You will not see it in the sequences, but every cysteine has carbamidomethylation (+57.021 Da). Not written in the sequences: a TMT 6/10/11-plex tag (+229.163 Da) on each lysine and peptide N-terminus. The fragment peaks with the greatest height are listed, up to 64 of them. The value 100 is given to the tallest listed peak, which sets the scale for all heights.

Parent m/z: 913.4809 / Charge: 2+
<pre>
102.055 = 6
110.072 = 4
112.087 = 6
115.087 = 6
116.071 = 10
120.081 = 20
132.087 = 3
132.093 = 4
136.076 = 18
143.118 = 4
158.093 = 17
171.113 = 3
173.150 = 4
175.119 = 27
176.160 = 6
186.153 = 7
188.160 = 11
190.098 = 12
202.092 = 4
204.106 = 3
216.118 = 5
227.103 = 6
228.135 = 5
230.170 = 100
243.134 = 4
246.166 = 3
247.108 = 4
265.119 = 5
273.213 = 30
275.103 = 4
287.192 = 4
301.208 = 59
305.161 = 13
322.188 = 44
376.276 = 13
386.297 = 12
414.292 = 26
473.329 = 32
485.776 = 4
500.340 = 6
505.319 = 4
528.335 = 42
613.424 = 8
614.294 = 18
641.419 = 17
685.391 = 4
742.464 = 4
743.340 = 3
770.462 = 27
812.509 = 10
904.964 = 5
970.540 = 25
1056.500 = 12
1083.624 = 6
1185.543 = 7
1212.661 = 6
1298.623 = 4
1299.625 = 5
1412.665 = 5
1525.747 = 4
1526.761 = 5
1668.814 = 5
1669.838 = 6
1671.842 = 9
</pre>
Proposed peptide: ALNLEE(me)GIEYEFR [good]
Calculated monoisotopic mass: 1824.9461 Da; Precursor error: +0.6 ppm; Intensity explained: 76%; Bond coverage: 10 of 12; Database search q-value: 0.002; From protein: Titin (Ttn, A2ASS6); Protein positions: 25273-25285
Annotated peaks:
* 175.119 = y1
* 322.188 = y2
* 614.294 = y4
* 743.340 = y5
* 1056.500 = y8
* 1185.543 = y9
* 1298.623 = y10
* 1412.665 = y11
* 1525.747 = y12
* 301.208 = b1
* 414.292 = b2
* 528.335 = b3
* 641.419 = b4
* 770.462 = b5
* 970.540 = b7
* 1083.624 = b8
* 1212.661 = b9
* 158.093 = y1-NH3
* 305.161 = y2-NH3
* 273.213 = a1
* 386.297 = a2
* 500.340 = a3
* 613.424 = a4
* 742.464 = a5
* 904.964 = p-NH3²⁺
* 143.118 = internal GI-CO
* 171.113 = internal GI
* 228.135 = internal LN
* 243.134 = internal LE
* 102.055 = E immonium
* 112.087 = R-NH3 immonium
* 120.081 = F immonium
* 136.076 = Y immonium
* 230.170 = tag ion
* 1299.625 = y10 iso1
* 1526.761 = y12 iso1

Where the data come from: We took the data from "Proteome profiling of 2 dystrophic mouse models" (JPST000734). The origin of the sample is Mus musculus. The sample: strain: C57BL/6 background; material: tibialis anterior muscle; health: mixed: healthy and Duchenne muscular dystrophy models; time: 80 weeks of age; multiplexed genotypes: wild type, mdx, mdx52 (3 mice each); fraction: IEF fraction 36. Digestion of the proteins employed trypsin. Instrument = Q Exactive; fragmentation = HCD.